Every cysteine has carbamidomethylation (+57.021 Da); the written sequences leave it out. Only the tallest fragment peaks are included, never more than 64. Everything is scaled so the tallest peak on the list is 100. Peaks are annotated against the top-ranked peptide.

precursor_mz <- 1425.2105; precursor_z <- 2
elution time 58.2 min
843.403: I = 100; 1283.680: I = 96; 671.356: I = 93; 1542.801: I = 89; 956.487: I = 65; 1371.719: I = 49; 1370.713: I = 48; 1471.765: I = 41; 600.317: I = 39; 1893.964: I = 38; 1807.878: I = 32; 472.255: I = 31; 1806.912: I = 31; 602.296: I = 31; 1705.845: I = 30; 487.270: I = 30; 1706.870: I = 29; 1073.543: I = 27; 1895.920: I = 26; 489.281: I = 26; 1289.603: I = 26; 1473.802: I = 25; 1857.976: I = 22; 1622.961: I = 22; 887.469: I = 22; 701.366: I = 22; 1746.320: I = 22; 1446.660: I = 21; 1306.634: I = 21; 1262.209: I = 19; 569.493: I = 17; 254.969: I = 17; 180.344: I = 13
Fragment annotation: 843.403 b8, 1283.680 y11, 671.356 b6, 1542.801 y14, 956.487 b9, 1371.719 y12 13C, 1370.713 y12, 1471.765 y13, 600.317 b5, 1893.964 y17, 472.255 b4, 1806.912 y16, 602.296 y5, 1705.845 y15, 487.270 y4, 1073.543 y9, 887.469 y8, 701.366 y6
Possible identities:
- [+26.0157]-FLNAQAGDLSTYATSPIWSVVDGPWK, probability 0.90
PTMs: an acetaldehyde adduct on the N-terminus
Calculated monoisotopic mass: 2848.4072 Da
Matched intensity: 72%
Protein: Periplasmic oligopeptide-binding protein (oppA, A0A0D8FXN5)
Taxon: Ferrimicrobium acidiphilum
Order not fixed by the main ion series: F1-A4, G7-D8, P16-I17, S19-V20, G23-K26

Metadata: The sample was obtained from Ferrimicrobium acidiphilum DSM 19497. Conditions of this sample: strain: DSM 19497; material: cells. The sample was digested using trypsin. For these measurements the instrument was Orbitrap Fusion and fragmentation was done by HCD.